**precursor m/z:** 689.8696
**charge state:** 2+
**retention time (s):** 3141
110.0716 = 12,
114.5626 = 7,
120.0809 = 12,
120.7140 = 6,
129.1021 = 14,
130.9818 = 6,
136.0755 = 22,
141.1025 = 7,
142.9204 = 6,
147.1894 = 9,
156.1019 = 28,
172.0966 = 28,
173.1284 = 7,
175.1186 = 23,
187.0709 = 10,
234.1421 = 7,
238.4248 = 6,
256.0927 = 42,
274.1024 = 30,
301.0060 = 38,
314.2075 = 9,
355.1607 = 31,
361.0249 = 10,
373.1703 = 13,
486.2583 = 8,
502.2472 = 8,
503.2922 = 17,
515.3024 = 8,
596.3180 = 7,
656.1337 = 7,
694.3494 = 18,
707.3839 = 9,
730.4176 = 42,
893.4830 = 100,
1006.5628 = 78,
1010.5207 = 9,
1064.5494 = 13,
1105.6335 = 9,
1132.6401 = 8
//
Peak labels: 175.1186 -> y1 +R | 503.2922 -> y3 +K[Lactyl]Q | 730.4176 -> y5 +NL | 893.4830 -> y6 +Y | 1006.5628 -> y7 +L | 1105.6335 -> y8 +V | 187.0709 -> b2 +DA | 274.1024 -> b3 +S | 373.1703 -> b4 +V | 486.2583 -> b5 +L | 256.0927 -> b3-H2O | 355.1607 -> b4-H2O | 314.2075 -> LK[Lactyl] internal | 136.0755 -> Y immonium
Shortlist:
1. DASVLYNLK[Lactyl]QR: 0.90
Mods: lactylation on K9
Precursor error: -0.4 ppm
Matched intensity: 60%
Cleavage: one end was not made by the enzyme

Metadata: The sample was prepared from Frankliniella sp. BIOUG14947-G11. Survey of lysine lactylation across the proteome of the western flower thrips, a vector of plant viruses. Whole thrips proteins were digested and lactylated peptides were enriched with an anti-lactyllysine antibody; there are no experimental groups. Conditions of this sample: material: whole insect; extract: anti-lactyllysine immunoaffinity enrichment. Protease: trypsin. Fragmentation: HCD; instrument: Q Exactive HF.